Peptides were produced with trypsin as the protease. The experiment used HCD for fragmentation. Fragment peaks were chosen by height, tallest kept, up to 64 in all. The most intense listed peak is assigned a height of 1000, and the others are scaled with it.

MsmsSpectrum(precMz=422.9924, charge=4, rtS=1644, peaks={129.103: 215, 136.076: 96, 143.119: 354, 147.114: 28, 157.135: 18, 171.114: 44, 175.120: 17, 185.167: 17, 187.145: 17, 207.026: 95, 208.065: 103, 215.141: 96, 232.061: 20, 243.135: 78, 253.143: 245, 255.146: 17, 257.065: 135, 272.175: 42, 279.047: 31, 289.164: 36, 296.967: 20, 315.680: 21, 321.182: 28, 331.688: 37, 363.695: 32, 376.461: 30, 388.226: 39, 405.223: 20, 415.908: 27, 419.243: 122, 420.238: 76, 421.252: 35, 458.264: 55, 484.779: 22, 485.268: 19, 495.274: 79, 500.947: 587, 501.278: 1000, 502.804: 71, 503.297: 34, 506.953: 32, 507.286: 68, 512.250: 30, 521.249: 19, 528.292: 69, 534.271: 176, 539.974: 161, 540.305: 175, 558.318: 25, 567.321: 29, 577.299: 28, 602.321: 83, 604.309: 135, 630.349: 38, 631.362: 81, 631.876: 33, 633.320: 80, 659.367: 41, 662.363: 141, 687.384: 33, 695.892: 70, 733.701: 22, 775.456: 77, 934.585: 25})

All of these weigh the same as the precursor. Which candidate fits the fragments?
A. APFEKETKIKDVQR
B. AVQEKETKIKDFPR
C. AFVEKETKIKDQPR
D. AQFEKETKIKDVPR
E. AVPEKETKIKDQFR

Candidate B, AVQEKETKIKDFPR.

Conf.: firm
Ion assignments:
175.12: y1
272.18: y2
419.24: y3
534.27: y4
662.36: y5
331.69: y5++
775.46: y6
388.23: y6++
502.80: y8++
567.32: y9++
631.36: y10++
421.25: y10+++
695.89: y11++
506.95: y12+++
539.97: y13+++
171.11: b2
255.15: y2-NH3
558.32: y9-H2O++
687.38: y11-NH3++
143.12: a2
540.31: y13+++ iso1